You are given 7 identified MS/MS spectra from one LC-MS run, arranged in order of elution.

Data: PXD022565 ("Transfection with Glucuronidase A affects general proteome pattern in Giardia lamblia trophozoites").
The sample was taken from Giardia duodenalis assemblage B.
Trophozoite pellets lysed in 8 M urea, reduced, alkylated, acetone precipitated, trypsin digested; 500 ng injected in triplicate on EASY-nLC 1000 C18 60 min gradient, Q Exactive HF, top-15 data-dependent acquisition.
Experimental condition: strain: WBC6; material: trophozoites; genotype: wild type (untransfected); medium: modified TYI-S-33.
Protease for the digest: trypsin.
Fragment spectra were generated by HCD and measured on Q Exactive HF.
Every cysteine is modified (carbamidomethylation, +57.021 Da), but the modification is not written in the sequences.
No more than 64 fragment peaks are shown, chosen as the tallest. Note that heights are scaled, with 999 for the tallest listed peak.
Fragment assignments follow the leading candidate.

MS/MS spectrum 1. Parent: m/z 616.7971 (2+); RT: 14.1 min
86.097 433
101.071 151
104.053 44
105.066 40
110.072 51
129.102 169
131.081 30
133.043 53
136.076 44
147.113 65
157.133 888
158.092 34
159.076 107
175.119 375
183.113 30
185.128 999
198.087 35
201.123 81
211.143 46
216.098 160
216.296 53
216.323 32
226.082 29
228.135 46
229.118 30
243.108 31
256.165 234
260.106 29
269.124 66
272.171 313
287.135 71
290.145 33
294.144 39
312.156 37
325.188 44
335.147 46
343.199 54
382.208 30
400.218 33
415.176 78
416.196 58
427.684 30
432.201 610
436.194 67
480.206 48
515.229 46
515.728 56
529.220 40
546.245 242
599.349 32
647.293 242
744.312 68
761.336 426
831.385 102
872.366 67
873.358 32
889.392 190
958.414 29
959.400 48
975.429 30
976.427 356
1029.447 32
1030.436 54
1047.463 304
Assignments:
mz,ion
86.097,immonium L/I
101.071,immonium Q
131.081,internal AS-CO
133.043,immonium C(cam)
157.133,a2
158.092,y1-NH3
159.076,internal AS
175.119,y1
185.128,b2
198.087,internal SQ-H2O
216.098,internal SQ
243.108,internal QN
256.165,b3
269.124,internal ASQ-H2O
287.135,internal ASQ
325.188,b4-H2O
335.147,y2
343.199,b4
400.218,internal LASQ
415.176,y3-NH3
432.201,y3
436.194,y7-H2O(2+)
480.206,y8-NH3(2+)
515.229,y9-H2O(2+)
515.728,y9-H2O(2+)+i
529.220,y4-NH3
546.245,y4
647.293,y5
744.312,y6-NH3
761.336,y6
872.366,y7-NH3
889.392,y7
958.414,y8-H2O
959.400,y8-NH3
976.427,y8
1029.447,y9-H2O
1030.436,y9-NH3
1047.463,y9
Interpretation: ALASQNTNPCR at M+1
Certainty: near certain
Calculated mass: 1230.5775 Da | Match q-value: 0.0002

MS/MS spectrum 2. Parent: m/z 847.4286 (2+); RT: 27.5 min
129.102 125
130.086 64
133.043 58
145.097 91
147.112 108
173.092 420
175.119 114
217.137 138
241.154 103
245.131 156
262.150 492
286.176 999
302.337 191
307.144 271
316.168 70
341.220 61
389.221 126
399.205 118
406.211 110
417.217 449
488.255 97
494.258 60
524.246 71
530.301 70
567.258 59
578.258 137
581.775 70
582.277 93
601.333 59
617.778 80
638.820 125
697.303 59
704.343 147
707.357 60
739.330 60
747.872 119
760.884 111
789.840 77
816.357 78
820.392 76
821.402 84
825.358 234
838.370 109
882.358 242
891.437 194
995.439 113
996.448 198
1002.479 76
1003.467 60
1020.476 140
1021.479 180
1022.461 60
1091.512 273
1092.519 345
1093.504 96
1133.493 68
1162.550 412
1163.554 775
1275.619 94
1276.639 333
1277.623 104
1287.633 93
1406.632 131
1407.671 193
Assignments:
mz,ion
129.102,y1-H2O
130.086,y1-NH3
133.043,immonium C(cam)
145.097,a2
147.112,y1
173.092,b2
217.137,internal IM-CO
245.131,internal IM
286.176,b3
307.144,y2
316.168,internal AIM
389.221,a4
399.205,b4-H2O
406.211,y3
417.217,b4
530.301,b5
578.258,y5
581.775,y11(2+)
582.277,y11(2+)+i
601.333,b6
820.392,y7
821.402,y7+i
891.437,y8
1002.479,y9-H2O
1020.476,y9
1021.479,y9+i
1091.512,y10
1092.519,y10+i
1162.550,y11
1163.554,y11+i
1275.619,y12
Interpretation: TAIMIAAEANKGDVCK at M+2
Certainty: near certain
Calculated mass: 1690.8382 Da | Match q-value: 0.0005 | Taxon: Giardia duodenalis

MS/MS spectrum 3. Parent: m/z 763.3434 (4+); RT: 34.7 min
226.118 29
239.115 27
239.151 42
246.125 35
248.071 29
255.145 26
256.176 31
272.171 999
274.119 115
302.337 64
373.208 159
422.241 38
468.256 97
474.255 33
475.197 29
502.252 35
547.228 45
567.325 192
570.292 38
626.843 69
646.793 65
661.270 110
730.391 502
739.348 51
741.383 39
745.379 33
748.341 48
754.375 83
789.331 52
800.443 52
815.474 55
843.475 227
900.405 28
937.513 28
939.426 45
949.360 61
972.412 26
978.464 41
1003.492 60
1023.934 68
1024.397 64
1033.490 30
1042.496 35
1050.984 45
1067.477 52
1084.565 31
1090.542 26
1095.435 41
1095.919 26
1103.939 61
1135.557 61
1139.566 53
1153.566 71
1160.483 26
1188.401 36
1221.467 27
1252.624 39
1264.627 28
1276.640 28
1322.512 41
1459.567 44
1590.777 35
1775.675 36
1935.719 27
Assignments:
mz,ion
226.118,b4-NH3(2+)
239.115,internal HT
239.151,b2-NH3
248.071,internal CS
255.145,y2-NH3
256.176,b2
272.171,y2
274.119,y4(2+)
422.241,b7(2+)
468.256,b4
475.197,internal SCNL
502.252,b8(2+)
547.228,y4
567.325,b5
661.270,y5
730.391,b6
739.348,b12(2+)
789.331,y6
815.474,a7
843.475,b7
900.405,y15(2+)
949.360,y7
978.464,b17-NH3(2+)
1003.492,b8
1023.934,y17(2+)
1042.496,b18-NH3(2+)
1050.984,b18(2+)
1090.542,b9
1095.435,y18-NH3(2+)
1103.939,y18(2+)
1160.483,y19(2+)
1221.467,y10
1322.512,y11
1459.567,y12
1590.777,b13
Interpretation: VRPDVYICSCNLIHTGSQCQNCDPR at M+1
Certainty: near certain
Calculated mass: 3048.3423 Da | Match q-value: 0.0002

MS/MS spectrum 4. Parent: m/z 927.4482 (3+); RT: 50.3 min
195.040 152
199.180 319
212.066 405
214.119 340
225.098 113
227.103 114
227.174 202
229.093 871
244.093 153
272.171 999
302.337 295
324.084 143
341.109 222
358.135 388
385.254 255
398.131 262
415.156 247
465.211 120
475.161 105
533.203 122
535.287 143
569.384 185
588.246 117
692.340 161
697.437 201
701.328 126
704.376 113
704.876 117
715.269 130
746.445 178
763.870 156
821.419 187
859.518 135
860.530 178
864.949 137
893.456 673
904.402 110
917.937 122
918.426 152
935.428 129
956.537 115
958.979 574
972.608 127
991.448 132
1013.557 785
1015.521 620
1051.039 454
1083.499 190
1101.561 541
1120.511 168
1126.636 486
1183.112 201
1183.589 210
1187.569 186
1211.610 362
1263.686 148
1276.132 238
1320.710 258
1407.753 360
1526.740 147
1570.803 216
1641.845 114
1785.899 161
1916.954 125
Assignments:
mz,ion
199.180,internal LI-CO
212.066,b2-NH3
227.174,internal LI
229.093,b2
244.093,internal NE
272.171,y2
341.109,b3-NH3
358.135,b3
385.254,y3
398.131,b4-NH3
415.156,b4
569.384,y5
697.437,y6
704.376,y13(2+)
704.876,y13(2+)+i
821.419,y15(2+)
864.949,y16(2+)
893.456,y17(2+)
956.537,y8
958.979,y18(2+)
1013.557,y9
1015.521,y19(2+)
1051.039,y20(2+)
1101.561,y21(2+)
1126.636,y10
1183.112,y22(2+)
1211.610,y23(2+)
1263.686,y11
1276.132,y24(2+)
1320.710,y12
1407.753,y13
1570.803,y14
1641.845,y15
1785.899,y17
1916.954,y18
Interpretation: NNEGYTALMGSAYSGHLGCVQALIPR at M+1
Certainty: near certain
Calculated mass: 2778.3218 Da | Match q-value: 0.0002 | Taxon: Giardia duodenalis

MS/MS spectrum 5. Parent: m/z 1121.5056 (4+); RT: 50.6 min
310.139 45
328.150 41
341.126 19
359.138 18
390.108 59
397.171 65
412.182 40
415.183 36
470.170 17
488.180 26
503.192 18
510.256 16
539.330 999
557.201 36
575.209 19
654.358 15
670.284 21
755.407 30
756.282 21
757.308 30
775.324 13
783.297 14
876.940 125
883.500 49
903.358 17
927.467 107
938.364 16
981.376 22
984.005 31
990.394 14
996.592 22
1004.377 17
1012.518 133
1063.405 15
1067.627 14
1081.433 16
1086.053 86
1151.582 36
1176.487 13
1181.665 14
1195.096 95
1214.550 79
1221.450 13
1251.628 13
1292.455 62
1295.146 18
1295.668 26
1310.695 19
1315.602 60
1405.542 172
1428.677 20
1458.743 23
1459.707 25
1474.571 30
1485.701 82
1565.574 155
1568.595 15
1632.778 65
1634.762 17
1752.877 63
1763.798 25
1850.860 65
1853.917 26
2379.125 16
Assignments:
mz,ion
310.139,internal DPP
328.150,internal PTE
341.126,internal CPT-H2O
359.138,internal CPT
390.108,b3
415.183,internal PTES
488.180,internal CPTE
503.192,b4
539.330,y5
654.358,y6
755.407,y7
783.297,b13(2+)
876.940,y16(2+)
883.500,y8
927.467,y17(2+)
938.364,b16-NH3(2+)
981.376,b17-H2O(2+)
984.005,y18(2+)
990.394,b17(2+)
996.592,y9
1004.377,b8
1012.518,y19(2+)
1067.627,y10
1081.433,b19-H2O(2+)
1086.053,y20(2+)
1151.582,y21(2+)
1181.665,y11
1195.096,y22(2+)
1251.628,y23(2+)
1292.455,b11
1295.146,y24(2+)
1310.695,y12
1405.542,b12
1458.743,y27(2+)
1565.574,b13
1752.877,y16
1853.917,y17
Interpretation: DNCIFCGHCGAICPTESISMFGITPESEENAIKTDPPAVR at M+2
Certainty: near certain
Calculated mass: 4479.9902 Da | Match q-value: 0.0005

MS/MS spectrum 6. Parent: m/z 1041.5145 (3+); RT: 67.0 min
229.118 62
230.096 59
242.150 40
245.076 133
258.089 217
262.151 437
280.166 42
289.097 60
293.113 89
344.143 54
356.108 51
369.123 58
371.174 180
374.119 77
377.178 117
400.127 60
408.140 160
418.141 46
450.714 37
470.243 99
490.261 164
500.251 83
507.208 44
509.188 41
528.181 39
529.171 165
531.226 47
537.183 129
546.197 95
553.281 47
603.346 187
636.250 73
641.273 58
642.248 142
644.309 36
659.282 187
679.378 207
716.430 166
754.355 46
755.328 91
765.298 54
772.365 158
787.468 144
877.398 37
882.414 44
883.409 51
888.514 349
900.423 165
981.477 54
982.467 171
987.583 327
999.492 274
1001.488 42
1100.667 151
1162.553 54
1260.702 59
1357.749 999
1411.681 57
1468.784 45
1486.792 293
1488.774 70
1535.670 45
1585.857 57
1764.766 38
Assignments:
mz,ion
229.118,internal EV
230.096,internal PC-CO
242.150,internal LQ
245.076,internal ED
258.089,internal PC
262.151,y2
289.097,b2
293.113,internal YE
344.143,internal DEV
356.108,internal EDE-H2O
371.174,internal PCI
374.119,internal EDE
377.178,y3
400.127,b3-NH3
408.140,internal YED
418.141,internal CQE
470.243,internal PCIV
490.261,y4
507.208,internal VYED
528.181,b4-H2O
529.171,b4-NH3
531.226,internal CQEI
537.183,internal YEDE
546.197,b4
603.346,y5
641.273,b5-H2O
642.248,b5-NH3
659.282,b5
679.378,y12(2+)
716.430,y6
754.355,b6-H2O
772.365,b6
787.468,y7
882.414,b7-H2O
888.514,y8
900.423,b7
981.477,b8-H2O
982.467,b8-NH3
987.583,y9
999.492,b8
1100.667,y10
1162.553,b9
1260.702,y11
1357.749,y12
1468.784,y13-H2O
1486.792,y13
1535.670,b12
1585.857,y14
Interpretation: QCQEILQVYEDEVEPCIVTALILDSR at M+2
Certainty: near certain
Calculated mass: 3119.5155 Da | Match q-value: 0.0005

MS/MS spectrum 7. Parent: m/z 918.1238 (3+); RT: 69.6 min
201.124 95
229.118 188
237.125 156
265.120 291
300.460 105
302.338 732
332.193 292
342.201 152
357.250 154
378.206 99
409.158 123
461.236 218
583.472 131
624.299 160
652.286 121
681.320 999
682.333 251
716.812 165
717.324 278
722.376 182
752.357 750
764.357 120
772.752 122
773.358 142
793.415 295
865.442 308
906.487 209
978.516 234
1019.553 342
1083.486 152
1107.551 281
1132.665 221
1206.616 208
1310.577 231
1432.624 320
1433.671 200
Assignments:
mz,ion
201.124,y2-NH3
229.118,internal VE
332.193,y4
342.201,internal EIV
461.236,y5
624.299,y6
681.320,y7
716.812,b15(2+)
752.357,y8
764.357,b16-H2O(2+)
773.358,b16(2+)
865.442,y9
978.516,y10
1107.551,y11
1206.616,y12
1432.624,b15
Interpretation: GGTALMMAAAHGYAEIVELLAGYEGGAK at M+1
Certainty: very likely
Calculated mass: 2750.3408 Da | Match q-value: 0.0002